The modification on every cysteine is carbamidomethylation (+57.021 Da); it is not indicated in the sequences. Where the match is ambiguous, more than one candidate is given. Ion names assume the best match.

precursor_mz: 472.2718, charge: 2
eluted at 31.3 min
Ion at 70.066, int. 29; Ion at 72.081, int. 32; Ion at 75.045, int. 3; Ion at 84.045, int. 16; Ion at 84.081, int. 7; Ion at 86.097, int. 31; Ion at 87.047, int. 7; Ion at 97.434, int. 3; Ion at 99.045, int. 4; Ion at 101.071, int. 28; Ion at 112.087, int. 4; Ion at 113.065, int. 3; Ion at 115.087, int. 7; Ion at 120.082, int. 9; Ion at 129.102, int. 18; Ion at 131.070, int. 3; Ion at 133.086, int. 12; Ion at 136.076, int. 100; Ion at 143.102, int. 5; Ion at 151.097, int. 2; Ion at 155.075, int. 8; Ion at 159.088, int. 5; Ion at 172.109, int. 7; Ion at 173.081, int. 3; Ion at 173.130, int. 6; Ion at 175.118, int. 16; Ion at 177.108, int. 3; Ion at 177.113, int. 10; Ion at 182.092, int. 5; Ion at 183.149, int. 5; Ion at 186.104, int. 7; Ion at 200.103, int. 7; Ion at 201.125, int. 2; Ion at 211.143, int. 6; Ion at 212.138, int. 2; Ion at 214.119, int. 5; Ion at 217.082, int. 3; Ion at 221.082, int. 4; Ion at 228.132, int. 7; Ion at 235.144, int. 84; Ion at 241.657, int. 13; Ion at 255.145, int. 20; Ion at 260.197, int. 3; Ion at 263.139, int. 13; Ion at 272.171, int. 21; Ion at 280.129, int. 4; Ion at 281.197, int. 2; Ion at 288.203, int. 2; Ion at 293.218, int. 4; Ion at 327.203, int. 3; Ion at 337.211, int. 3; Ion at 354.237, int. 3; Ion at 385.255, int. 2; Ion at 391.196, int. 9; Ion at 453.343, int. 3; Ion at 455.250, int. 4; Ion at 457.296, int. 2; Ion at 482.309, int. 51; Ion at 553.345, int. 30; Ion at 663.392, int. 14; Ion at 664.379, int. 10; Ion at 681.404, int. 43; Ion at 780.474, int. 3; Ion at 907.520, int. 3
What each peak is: 70.07 imm. P | 72.08 imm. V | 84.05 imm. Q-NH3 | 86.10 imm. L/I | 101.07 imm. Q | 112.09 imm. R-NH3 | 136.08 imm. Y | 172.11 internal QA-CO | 175.12 y1 | 183.15 internal PL-CO | 200.10 internal QA | 211.14 internal PL | 228.13 internal VQ | 235.14 a2 | 241.66 y4++ | 255.15 y2-NH3 | 263.14 b2 | 272.17 y2 | 385.26 y3 | 391.20 b3 | 482.31 y4 | 553.35 y5 | 664.38 y6-NH3 | 681.40 y6 | 780.47 y7
Rank 1: YVQAPLPR (confidence 99%)
Modifications: none
Calculated mass: 942.5287 Da
Intensity explained: 75%
Bond coverage: 7 of 7
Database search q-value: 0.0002
Source protein: Glutamate decarboxylase (LOC112275488, A0A2K1IIK7)
Location: 25-32
Neutral mass: 942.529 Da
Order not fixed by the main ion series: none

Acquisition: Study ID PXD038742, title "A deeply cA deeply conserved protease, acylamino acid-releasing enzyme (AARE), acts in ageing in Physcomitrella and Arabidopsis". Conditions of this sample: organism: Physcomitrella patens. Proteins were cut into peptides with trypsin. The instrument in this experiment was Q Exactive.